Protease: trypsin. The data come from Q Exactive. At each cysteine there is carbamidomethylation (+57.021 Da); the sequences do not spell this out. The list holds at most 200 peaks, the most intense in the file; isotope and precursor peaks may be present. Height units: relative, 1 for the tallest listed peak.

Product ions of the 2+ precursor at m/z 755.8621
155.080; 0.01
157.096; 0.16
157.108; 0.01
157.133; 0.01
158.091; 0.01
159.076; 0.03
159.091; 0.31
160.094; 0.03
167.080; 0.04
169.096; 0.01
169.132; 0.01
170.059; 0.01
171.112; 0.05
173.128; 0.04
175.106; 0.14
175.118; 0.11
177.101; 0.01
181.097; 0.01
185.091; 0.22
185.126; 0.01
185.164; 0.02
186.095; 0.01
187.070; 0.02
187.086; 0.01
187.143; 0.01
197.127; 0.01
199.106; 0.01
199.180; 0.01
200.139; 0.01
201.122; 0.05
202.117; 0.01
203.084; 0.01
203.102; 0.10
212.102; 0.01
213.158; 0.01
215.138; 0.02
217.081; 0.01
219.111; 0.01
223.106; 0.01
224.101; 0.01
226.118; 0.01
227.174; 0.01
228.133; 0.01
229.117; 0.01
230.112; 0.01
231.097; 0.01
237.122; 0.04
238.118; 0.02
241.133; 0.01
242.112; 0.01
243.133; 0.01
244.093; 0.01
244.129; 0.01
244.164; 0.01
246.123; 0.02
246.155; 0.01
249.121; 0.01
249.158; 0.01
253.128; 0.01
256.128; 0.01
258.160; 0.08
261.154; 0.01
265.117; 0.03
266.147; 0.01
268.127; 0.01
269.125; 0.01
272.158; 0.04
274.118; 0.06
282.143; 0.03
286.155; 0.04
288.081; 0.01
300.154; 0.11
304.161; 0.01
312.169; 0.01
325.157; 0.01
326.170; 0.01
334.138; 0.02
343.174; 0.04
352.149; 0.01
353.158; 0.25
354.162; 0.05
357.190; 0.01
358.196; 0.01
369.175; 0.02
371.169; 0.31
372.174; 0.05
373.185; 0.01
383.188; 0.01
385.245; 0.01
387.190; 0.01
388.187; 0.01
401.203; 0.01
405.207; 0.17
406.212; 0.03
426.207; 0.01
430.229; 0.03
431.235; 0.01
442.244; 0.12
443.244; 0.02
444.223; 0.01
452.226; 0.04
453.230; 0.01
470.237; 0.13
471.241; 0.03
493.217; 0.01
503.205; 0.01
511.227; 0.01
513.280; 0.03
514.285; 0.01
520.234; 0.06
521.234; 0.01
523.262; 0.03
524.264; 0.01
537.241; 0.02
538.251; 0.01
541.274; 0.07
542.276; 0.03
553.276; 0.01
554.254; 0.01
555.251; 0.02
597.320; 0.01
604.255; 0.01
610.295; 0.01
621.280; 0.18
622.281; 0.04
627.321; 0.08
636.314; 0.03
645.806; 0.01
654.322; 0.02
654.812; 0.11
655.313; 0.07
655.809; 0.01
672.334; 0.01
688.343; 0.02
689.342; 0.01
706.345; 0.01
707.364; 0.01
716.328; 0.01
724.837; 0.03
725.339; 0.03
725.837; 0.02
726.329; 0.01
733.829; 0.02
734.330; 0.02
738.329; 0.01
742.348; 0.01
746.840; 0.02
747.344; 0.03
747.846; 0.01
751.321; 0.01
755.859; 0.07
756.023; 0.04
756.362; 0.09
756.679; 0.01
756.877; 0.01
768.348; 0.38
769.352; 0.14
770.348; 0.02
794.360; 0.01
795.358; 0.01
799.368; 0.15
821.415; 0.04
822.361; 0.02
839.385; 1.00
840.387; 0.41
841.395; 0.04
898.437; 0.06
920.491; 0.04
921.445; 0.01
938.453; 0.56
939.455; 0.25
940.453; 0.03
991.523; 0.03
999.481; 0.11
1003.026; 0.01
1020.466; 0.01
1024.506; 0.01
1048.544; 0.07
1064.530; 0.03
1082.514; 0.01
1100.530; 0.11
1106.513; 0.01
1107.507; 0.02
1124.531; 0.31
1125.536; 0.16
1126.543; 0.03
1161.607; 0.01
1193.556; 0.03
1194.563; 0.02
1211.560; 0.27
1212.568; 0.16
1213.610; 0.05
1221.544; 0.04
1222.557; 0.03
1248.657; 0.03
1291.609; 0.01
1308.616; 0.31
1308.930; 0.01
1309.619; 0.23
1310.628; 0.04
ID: TTPSWVAFTESER, probability 99%
Monoisotopic mass: 1509.7100 Da | Precursor mass error: -0.2 ppm | Explained intensity: 74% | Bonds covered: 10 of 12 | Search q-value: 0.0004 | Residues whose order the peaks leave open: E10-S11
Assigned peaks: y1 +R = 175.118, y2 +E = 304.161, y4 +ES = 520.234, y5 +T = 621.280, y6 +F = 768.348, y7 +A = 839.385, y8 +V = 938.453, y9 +W = 1124.531, y10 +S = 1211.560, y11 +P = 1308.616, y11^2+ = 654.812, b2 +TT = 203.102, b3 +P = 300.154, b6 +SWV = 672.334, y1-H2O = 157.108, y1-NH3 = 158.091, y3-H2O = 373.185, y4-NH3 = 503.205, y5-NH3 = 604.255, y6-NH3 = 751.321, y7-NH3 = 822.361, y9-H2O = 1106.513, y9-NH3 = 1107.507, y9-NH3^2+ = 554.254, y10-H2O = 1193.556, y11-H2O^2+ = 645.806, b2-H2O = 185.091, b3-H2O = 282.143, b4-H2O = 369.175, b5-H2O = 555.251, b6-H2O = 654.322, a2 = 175.106, a3 = 272.158, parent-NH3^2+ = 747.344, parent^2+ = 755.859, internal VA = 171.112, internal TP-H2O = 181.097, internal TP = 199.106, internal ES = 217.081, internal AF = 219.111, internal TE = 231.097, internal SW-CO = 246.123, internal FT = 249.121, internal WV-CO = 258.160, internal SW = 274.118, internal WV = 286.155, internal PSW-H2O = 353.158, internal WVA = 357.190, internal PSW = 371.169, internal SWVA = 444.223, internal PSWV = 470.237, internal PSWVA = 541.274, internal PSWVAF = 688.343, imm W = 159.091, imm W isotope = 160.094, b2-H2O isotope = 186.095, internal PSW-H2O isotope = 354.162, internal PSW isotope = 372.174, internal PSWV isotope = 471.241, y4 isotope = 521.234, internal PSWVA isotope = 542.276, y5 isotope = 622.281, y11^2+ isotope = 655.313, y11^2+ 2nd isotope = 655.809, internal PSWVAF isotope = 689.342, parent-NH3^2+ isotope = 747.846, parent^2+ isotope = 756.362, y6 isotope = 769.352, y7 isotope = 840.387, y7 2nd isotope = 841.395, y8 isotope = 939.455, y8 2nd isotope = 940.453, y9 isotope = 1125.536, y9 2nd isotope = 1126.543, y10-H2O isotope = 1194.563, y10 isotope = 1212.568, y11 isotope = 1309.619, y11 2nd isotope = 1310.628